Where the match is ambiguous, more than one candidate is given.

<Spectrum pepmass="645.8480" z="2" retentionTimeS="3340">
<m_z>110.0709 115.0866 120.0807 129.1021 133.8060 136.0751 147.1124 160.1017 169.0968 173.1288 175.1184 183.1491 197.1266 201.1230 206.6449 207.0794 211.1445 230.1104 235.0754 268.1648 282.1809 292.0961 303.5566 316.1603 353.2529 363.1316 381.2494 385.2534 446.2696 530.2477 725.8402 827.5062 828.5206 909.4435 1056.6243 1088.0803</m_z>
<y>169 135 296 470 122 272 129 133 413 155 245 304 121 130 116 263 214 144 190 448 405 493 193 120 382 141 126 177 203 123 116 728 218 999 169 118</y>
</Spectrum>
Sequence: M[+31.9898]AGATPVFVPLR (85%); alternatively anything else (15%)
Mods: dioxidation on M1
Formula: C58H95N15O16S
Monoisotopic mass: 1289.6802 Da
Precursor mass error: +1.0 ppm
Explained intensity: 29%
Bond coverage: 6 of 11
Observed mass: 1289.681 Da
Stretches of unproven order: M1-A2, P6-V9, P10-L11
Peak labels:
ion	m/z
y7	827.51
b3	292.10
F immonium	120.08
a2	207.08
y1	175.12
b2	235.08
y3	385.25
y10	1056.62
b4	363.13

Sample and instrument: The sample under study is from Bos taurus. The sample: strain: German Holstein; material: kidney cortex and medulla; medium: total mixed ration, 15% crude protein. Proteolysis was carried out with trypsin. Note that the instrument was Q Exactive HF.